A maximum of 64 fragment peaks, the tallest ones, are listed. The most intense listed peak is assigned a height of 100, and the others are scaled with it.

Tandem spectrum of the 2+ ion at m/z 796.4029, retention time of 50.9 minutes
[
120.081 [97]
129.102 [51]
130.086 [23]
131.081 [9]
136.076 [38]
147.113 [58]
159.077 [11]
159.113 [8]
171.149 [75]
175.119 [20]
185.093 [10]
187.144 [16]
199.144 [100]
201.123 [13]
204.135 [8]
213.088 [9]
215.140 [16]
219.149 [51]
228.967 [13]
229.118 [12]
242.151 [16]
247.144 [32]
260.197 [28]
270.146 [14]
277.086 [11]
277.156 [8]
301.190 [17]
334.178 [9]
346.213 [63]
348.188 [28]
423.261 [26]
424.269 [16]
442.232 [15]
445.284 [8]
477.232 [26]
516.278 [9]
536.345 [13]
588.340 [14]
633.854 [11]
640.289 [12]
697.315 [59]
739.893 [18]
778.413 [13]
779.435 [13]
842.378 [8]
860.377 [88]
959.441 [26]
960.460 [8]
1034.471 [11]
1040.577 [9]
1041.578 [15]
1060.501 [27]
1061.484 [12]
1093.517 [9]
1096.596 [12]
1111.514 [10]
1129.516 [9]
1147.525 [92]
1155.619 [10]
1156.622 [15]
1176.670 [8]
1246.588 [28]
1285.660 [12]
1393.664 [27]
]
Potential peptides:
- VVFVSTVYGYEGSGK | 99%
Modifications: none
Elemental formula: C74H110N16O23
Calculated monoisotopic mass: 1590.7930 Da
Error: -1.1 ppm
Share of listed intensity explained: 68%
Bond coverage: 12 of 14
Measured neutral mass: 1590.791 Da
Ion assignments: 120.081 = imm(F) | 129.102 = y1-H2O | 130.086 = y1-NH3 | 136.076 = imm(Y) | 147.113 = y1 | 171.149 = a2 | 199.144 = b2 | 201.123 = int TV | 204.135 = y2 | 219.149 = int VF-CO | 247.144 = int VF | 334.178 = int FVS | 346.213 = b3 | 348.188 = y4 | 445.284 = b4 | 477.232 = y5 | 640.289 = y6 | 697.315 = y7 | 842.378 = y8-H2O | 860.377 = y8 | 959.441 = y9 | 1060.501 = y10 | 1129.516 = y11-H2O | 1147.525 = y11 | 1246.588 = y12 | 1393.664 = y13

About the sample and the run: Recorded for this sample: organism: Metallosphaera javensis and Candidatus Micrarchaeota ARM-1; material: whole cells; treatment: co-culture with symbiont ARM-1. The digesting enzyme was trypsin. Measured on Orbitrap Exploris 480 (HCD).